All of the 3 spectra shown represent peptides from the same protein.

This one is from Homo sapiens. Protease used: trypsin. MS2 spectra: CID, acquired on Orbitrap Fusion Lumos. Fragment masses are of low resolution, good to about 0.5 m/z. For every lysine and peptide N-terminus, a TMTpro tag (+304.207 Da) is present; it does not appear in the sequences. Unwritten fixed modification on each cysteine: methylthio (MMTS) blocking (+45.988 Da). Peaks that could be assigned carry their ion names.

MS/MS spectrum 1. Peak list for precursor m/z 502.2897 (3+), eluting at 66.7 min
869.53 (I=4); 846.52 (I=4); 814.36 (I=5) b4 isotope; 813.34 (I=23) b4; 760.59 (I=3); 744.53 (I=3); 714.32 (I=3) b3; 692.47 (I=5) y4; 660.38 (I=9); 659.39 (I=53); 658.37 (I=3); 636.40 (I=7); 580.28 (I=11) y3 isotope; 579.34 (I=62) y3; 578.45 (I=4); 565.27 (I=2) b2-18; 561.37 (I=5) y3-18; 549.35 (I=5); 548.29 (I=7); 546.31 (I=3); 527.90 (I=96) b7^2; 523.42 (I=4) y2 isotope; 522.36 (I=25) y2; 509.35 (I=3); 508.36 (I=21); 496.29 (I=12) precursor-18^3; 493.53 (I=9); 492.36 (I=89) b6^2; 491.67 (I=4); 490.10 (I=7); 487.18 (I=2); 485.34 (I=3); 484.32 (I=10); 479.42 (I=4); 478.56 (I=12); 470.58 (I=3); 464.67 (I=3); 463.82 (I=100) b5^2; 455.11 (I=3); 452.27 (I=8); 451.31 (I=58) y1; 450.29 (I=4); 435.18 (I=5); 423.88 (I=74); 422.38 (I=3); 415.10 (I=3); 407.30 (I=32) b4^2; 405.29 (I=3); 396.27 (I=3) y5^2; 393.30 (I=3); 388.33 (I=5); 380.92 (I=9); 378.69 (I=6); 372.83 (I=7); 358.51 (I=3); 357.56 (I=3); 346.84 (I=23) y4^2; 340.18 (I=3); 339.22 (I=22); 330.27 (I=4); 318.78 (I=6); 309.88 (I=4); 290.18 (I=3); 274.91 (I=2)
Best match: M(ox)MMVLGAK
Probability correct: 85%
Other contenders: MM(ox)MVLGAK [5%]; MMM(ox)VLGAK [5%]

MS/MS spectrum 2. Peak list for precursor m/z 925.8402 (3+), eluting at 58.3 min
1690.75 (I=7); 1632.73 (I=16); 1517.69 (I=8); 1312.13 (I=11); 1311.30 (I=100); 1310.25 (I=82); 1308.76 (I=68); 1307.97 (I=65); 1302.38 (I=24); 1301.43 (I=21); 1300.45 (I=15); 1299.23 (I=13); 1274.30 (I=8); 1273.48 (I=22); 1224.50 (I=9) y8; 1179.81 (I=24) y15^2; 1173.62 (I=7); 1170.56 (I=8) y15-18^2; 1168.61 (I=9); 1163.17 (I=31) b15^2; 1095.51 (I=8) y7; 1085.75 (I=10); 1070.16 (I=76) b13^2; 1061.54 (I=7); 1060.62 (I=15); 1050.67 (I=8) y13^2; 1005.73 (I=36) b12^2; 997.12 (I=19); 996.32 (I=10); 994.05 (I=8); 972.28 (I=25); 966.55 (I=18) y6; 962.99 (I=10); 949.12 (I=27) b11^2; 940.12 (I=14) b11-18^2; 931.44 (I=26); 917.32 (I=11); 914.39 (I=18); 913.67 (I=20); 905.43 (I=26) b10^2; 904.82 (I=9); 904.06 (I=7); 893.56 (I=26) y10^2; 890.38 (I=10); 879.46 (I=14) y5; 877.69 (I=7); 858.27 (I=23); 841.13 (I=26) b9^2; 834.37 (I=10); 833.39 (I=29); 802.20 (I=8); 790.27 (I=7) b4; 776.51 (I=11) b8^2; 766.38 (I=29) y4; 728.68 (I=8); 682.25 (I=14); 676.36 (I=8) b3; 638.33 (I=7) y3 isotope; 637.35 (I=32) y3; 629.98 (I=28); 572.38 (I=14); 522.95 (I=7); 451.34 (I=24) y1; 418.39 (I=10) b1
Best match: IEENSLKEEESIEGEK
Probability correct: 99%

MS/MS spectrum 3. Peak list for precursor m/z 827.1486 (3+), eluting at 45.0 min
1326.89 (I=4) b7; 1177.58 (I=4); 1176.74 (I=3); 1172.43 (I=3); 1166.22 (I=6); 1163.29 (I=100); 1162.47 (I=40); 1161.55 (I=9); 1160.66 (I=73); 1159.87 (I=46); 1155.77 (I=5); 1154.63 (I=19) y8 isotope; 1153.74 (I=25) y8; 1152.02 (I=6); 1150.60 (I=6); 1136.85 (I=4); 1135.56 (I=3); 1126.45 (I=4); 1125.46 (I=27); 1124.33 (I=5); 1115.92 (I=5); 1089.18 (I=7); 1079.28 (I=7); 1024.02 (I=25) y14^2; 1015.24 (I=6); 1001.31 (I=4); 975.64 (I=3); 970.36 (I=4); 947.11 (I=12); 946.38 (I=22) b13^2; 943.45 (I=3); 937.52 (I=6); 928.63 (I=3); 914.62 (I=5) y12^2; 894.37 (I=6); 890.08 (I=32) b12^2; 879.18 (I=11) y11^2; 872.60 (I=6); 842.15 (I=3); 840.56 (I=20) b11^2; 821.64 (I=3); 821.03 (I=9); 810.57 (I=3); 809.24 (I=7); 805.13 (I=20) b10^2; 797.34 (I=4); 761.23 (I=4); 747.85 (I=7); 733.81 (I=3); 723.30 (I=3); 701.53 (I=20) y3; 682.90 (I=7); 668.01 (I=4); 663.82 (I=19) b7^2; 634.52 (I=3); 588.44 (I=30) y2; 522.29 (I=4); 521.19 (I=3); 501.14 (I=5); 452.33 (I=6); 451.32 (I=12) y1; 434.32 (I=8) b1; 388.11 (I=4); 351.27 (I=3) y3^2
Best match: ESMAGNKPANAVLHK
Probability correct: 99%

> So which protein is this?
Chromodomain-helicase-DNA-binding protein 4 (CHD4, Q14839).